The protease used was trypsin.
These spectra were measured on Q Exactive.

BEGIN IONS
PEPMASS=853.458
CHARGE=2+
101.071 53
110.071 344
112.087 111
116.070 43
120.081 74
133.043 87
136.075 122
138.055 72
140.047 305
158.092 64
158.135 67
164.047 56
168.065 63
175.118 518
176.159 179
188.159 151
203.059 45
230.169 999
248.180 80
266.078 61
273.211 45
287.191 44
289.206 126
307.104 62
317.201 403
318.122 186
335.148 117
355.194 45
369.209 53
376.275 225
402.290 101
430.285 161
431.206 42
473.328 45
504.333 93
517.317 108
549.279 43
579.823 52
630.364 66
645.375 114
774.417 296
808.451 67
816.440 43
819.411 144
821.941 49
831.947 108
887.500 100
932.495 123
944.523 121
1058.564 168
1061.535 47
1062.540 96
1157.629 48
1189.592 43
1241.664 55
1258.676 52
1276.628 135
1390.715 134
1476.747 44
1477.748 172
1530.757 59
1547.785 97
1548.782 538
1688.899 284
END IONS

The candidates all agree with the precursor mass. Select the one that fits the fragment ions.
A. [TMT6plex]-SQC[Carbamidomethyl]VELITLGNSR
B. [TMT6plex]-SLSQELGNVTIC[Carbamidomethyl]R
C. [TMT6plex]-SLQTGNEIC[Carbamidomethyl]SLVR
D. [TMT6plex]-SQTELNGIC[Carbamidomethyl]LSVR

(B)
A count of matched b and y ions gives 2 for A, 18 for B, 4 for C and 2 for D.

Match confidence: firm
Peak labels:
imm(Q): 101.07
imm(R-NH3): 112.09
imm(C(cam)): 133.04
y1-NH3: 158.09
y1: 175.12
cleaved tag: 230.17
a1: 289.21
b1: 317.20
y2-NH3: 318.12
y2: 335.15
a2: 402.29
b2: 430.29
y3-NH3: 431.21
b3: 517.32
y4: 549.28
b4: 645.38
b5: 774.42
y7: 819.41
b6: 887.50
y8: 932.50
b7: 944.52
b8: 1058.56
y9: 1061.54
b9: 1157.63
y10: 1189.59
b10-NH3: 1241.66
b10: 1258.68
y11: 1276.63